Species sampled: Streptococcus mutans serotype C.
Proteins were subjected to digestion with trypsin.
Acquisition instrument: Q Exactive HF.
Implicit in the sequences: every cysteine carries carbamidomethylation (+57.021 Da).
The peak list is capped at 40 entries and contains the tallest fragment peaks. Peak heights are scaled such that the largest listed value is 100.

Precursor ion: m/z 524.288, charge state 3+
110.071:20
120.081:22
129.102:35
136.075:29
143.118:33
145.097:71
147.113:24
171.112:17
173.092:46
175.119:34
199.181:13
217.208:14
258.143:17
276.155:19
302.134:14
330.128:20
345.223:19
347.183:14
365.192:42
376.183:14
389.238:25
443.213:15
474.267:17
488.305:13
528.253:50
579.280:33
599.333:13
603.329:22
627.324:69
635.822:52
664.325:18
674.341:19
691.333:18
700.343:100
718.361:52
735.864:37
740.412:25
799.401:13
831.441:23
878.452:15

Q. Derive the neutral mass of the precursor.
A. 1569.842 Da, where the mass equals 3 times (m/z − 1.00728).

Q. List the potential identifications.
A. NIHYVIIDDVIQ[Deamidated]K (0.99)

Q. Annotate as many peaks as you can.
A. imm H = 110.071, y1-H2O = 129.102, imm Y = 136.075, y1 = 147.113, y2-H2O = 258.143, y2 = 276.155, internal DDV = 330.128, b3-H2O = 347.183, b3 = 365.192, y3 = 389.238, internal IDDV = 443.213, y4 = 488.305, b4 = 528.253, a5 = 599.333, y5 = 603.329, b5 = 627.324, y6-H2O = 700.343, y6 = 718.361, b6 = 740.412, y7 = 831.441

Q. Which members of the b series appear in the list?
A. b3, b4, b5 and b6.